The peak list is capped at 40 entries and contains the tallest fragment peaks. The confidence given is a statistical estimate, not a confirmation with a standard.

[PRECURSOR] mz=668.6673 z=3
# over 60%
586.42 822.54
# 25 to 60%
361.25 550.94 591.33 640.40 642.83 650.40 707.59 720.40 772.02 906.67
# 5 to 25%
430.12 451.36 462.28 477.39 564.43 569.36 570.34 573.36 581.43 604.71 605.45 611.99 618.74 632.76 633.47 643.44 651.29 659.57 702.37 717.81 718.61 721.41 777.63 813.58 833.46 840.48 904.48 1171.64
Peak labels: 361.25 (y(2)) | 462.28 (y(3)) | 550.94 (b(6)++) | 564.43 (a(2)) | 573.36 (y(4)-H2O) | 586.42 (b(7)++) | 591.33 (y(4)) | 633.47 (y(10)++) | 642.83 (b(8)++) | 702.37 (y(5)-H2O) | 707.59 (b(9)++) | 720.40 (y(5)) | 772.02 (b(10)++) | 813.58 (b(11)-H2O++) | 822.54 (b(11)++) | 833.46 (y(6)) | 840.48 (b(4)) | 904.48 (y(7)) | 906.67 (b(12)-H2O++) | 1171.64 (b(7))
Proposed sequence: (+304.21)-TWFTMEALEETWR
Estimated confidence: very strong, 99%
Calculated mass: 2002.9783 Da | Cleavages seen: 8 of 12 | Protein: Spectrin alpha chain, non-erythrocytic 1 (SPTAN1, Q13813) | Precursor neutral mass: 2002.980 Da | Specificity: one end was not made by the enzyme

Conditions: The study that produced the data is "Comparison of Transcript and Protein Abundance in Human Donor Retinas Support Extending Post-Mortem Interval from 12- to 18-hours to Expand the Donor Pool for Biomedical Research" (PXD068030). The sample was taken from Homo sapiens. Sample conditions: material: retina (macular punch inferior to fovea); mixed in multiplex: post-mortem interval 12 h and 18 h, 7 donors; fraction: high pH fraction 30% acetonitrile. The protease here was trypsin. The measurements used Orbitrap Eclipse as the mass spectrometer and CID for fragmentation. Fragments were measured at unit resolution, so match them within 0.5 m/z.